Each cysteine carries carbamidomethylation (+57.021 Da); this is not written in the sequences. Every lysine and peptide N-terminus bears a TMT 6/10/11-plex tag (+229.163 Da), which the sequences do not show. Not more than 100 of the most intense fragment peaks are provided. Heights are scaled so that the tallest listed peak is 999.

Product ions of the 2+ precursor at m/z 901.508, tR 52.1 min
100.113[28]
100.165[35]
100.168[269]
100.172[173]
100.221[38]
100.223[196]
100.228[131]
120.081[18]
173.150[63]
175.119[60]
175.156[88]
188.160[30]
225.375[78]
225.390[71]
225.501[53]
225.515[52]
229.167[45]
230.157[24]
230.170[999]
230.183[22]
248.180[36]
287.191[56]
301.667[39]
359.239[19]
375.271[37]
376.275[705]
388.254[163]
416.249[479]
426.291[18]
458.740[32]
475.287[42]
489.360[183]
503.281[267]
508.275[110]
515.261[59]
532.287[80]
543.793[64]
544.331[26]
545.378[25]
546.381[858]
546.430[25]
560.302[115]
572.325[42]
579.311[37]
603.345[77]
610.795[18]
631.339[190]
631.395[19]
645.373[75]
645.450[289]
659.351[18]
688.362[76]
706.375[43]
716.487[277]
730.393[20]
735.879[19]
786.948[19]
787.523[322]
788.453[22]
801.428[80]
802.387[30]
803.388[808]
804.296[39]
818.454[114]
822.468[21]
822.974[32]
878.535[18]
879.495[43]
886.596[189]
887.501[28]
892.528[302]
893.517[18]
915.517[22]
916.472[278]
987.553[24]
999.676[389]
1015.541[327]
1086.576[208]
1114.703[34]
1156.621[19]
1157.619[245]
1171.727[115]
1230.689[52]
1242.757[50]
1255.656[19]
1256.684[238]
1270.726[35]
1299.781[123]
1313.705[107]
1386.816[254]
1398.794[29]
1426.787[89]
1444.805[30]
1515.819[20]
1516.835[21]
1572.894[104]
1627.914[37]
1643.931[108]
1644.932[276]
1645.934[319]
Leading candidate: GPSTPFVLELPPYR, 90%
PTMs: only the fixed ones
Chemical formula: C83[13C]4H133N18[15N]O22
Calculated monoisotopic mass: 1800.9977 Da
Explained intensity: 12%
Cleavages seen: 6 of 13
Precursor neutral mass: 1801.001 Da
Interpreted peaks: 230.170 = whole tag | 532.287 = y4 | 645.373 = y5 | 175.119 = y1 | 515.261 = y4-NH3 | 287.191 = b1 | 1230.689 = y10 | 572.325 = b4 | 1270.726 = b10 | 887.501 = y7 | 544.331 = a4 | 915.517 = b7 | 1516.835 = y13 M+1 | 1515.819 = y13 | 120.081 = imm. F
Looks chimeric with: WSGAGDIVAAVGLK (2+), giving 376.275 = y1 | 489.360 = y2 | 503.281 = b2 | 546.381 = y3 | 560.302 = b3 | 631.339 = b4 | 645.450 = y4 | 688.362 = b5 | 716.487 = y5 | 787.523 = y6 | 803.388 = b6 | 886.596 = y7 | 916.472 = b7 | 999.676 = y8 | 1015.541 = b8 | 1086.576 = b9 | 1114.703 = y9 | 1157.619 = b10 | 1171.727 = y10 | 1242.757 = y11 | 1256.684 = b11 | 1299.781 = y12 | 1313.705 = b12 | 1386.816 = y13 | 1426.787 = b13

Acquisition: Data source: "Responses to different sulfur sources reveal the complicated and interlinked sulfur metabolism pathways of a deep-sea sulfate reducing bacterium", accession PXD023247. Organism of origin: Oceanidesulfovibrio marinus. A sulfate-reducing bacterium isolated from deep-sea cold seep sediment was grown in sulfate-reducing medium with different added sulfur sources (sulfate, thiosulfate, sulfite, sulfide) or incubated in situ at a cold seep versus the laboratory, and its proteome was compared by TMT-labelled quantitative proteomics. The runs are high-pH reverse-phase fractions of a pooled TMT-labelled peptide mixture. Protein digestion was performed with trypsin. These are HCD spectra acquired on Q Exactive Plus.